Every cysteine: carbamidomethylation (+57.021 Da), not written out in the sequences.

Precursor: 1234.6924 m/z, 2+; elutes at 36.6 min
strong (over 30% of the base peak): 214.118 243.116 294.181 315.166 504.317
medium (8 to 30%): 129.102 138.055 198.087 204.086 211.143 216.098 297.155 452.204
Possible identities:
* VNTLSALANVDLALEQGAALPLFK | uncertain, 60%
Measured neutral mass: 2467.370 Da
Identified fragments: 129.102 = y1-H2O; 198.087 = internal-NT-H2O; 211.143 = internal-LP; 214.118 = b2; 216.098 = internal-NT; 294.181 = y2; 297.155 = b3-H2O; 315.166 = b3; 504.317 = y4

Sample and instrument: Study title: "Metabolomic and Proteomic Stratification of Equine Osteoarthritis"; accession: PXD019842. Sample organism: Equus caballus. The sample: material: synovial fluid; extract: ProteoMiner depleted. The digestion used trypsin. Source instrument: Q Exactive.